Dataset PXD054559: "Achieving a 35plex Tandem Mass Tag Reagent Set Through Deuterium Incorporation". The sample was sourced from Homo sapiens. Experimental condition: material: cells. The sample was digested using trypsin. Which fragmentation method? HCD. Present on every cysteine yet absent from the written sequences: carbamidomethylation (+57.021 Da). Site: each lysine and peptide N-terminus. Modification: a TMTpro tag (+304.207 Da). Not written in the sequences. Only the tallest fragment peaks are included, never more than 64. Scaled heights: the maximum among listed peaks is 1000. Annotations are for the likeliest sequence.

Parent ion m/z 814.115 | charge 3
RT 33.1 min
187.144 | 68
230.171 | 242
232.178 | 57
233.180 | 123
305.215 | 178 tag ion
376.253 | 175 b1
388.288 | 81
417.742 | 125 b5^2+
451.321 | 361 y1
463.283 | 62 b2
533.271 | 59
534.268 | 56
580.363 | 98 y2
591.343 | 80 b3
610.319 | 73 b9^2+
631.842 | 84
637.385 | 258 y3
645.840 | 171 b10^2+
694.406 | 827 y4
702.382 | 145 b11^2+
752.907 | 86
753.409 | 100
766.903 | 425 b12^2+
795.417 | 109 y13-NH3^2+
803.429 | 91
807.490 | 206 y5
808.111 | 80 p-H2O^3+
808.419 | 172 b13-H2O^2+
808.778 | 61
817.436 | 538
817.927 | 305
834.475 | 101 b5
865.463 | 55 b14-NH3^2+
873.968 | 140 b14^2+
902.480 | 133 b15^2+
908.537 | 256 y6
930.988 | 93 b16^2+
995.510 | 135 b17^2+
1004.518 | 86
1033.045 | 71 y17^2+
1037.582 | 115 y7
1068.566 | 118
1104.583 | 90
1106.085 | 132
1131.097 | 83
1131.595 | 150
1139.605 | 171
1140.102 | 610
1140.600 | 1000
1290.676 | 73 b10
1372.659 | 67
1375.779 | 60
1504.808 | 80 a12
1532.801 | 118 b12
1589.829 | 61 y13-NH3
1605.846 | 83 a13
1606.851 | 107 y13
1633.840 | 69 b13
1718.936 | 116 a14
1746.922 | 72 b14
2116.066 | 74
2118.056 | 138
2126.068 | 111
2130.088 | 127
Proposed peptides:
1) ASQSRPNSSALETLGGEK (confidence 99%)
Modified residues: only the fixed ones
Backbone bonds with an ion: 13 of 17
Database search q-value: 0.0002
From protein: Serine/threonine-protein kinase 10 (STK10, O94804)